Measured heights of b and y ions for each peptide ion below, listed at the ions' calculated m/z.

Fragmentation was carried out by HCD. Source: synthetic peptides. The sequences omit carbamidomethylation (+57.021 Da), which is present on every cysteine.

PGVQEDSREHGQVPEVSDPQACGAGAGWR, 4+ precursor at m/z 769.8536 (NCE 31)
155.081 8 b2
175.119 13 y1
254.150 6 b3
361.198 3 y2
382.208 6 b4
417.687 10 y8²⁺
418.220 16 y3
453.206 2 y9²⁺
473.892 3 b13³⁺
489.257 9 y4
517.235 2 y10²⁺
546.278 55 y5
549.257 8 b15³⁺
565.762 47 y11²⁺
568.260 7 b10²⁺
582.280 5 b16³⁺
596.771 6 b11²⁺
611.290 2 b17³⁺
617.315 22 y6
623.275 2 y12²⁺
626.278 10 b6
649.633 15 b18³⁺
660.800 62 b12²⁺
674.337 87 y7
681.984 5 b19³⁺
710.334 83 b13²⁺
716.325 1 y14²⁺
724.670 2 b20³⁺
748.349 6 b21³⁺
758.861 3 b14²⁺
823.382 50 b15²⁺
834.368 80 y8
863.386 1 b25³⁺
869.411 1 b8
872.916 24 b16²⁺
905.405 78 y9
916.432 14 b17²⁺
973.946 100 b18²⁺
998.454 3 b9
1022.472 5 b19²⁺
1033.463 10 y10
1086.501 8 b20²⁺
1130.516 13 y11
1135.513 8 b10
1192.534 2 b11
1320.593 6 b12
1419.661 24 b13

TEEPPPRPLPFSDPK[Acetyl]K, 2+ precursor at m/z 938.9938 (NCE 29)
147.113 6 y1
231.098 12 b2
317.218 12 y2
360.140 6 b3
414.271 100 y3
529.298 3 y4
710.901 3 y12²⁺
759.427 63 y13²⁺
823.949 6 y14²⁺
860.451 6 y7
865.941 2 b15²⁺
1017.536 8 b9
1261.658 2 b11
1420.795 3 y12
1463.717 44 b13
1517.848 2 y13
1560.769 2 b14

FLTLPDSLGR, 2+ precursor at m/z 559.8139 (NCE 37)
175.119 8 y1
232.140 3 y2
261.160 37 b2
322.672 15 y6²⁺
362.207 18 b3
432.257 52 y4
547.283 9 y5
644.336 100 y6
757.420 15 y7
858.468 50 y8
971.552 3 y9

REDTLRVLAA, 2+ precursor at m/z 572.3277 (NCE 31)
161.092 20 y2
274.176 5 y3
286.151 12 b2
386.209 51 b6²⁺
401.178 92 b3
435.743 14 b7²⁺
492.285 30 b8²⁺
502.226 16 b4
527.804 43 b9²⁺
615.310 10 b5
743.477 100 y7
858.504 31 y8
987.547 33 y9

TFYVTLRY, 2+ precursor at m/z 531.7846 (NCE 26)
182.081 1 y1
249.123 39 b2
338.182 2 y2
407.727 4 y6²⁺
412.187 13 b3
441.248 1 b7²⁺
451.266 4 y3
481.261 1 y7²⁺
511.255 2 b4
552.314 30 y4
651.382 34 y5
814.446 100 y6
961.514 2 y7

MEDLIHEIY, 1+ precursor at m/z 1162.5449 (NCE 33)
182.081 3 y1
261.090 9 b2
376.117 62 b3
489.201 52 b4
561.267 62 y4
602.285 20 b5
674.351 5 y5
739.344 67 b6
787.435 2 y6
868.387 100 b7
981.471 25 b8

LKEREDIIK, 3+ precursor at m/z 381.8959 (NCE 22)
147.113 16 y1
242.186 5 b2
260.197 3 y2
373.281 5 y3
386.203 13 b6²⁺
387.229 5 y6²⁺
442.745 26 b7²⁺
451.751 97 y7²⁺
499.287 15 b8²⁺
515.798 100 y8²⁺
771.400 4 b6
884.484 15 b7

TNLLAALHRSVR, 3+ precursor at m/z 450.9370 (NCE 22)
216.098 38 b2
327.693 1 y5²⁺
329.182 14 b3
384.235 2 y6²⁺
419.754 14 y7²⁺
442.266 2 b4
455.272 93 y8²⁺
511.815 87 y9²⁺
568.357 100 y10²⁺
625.378 13 y11²⁺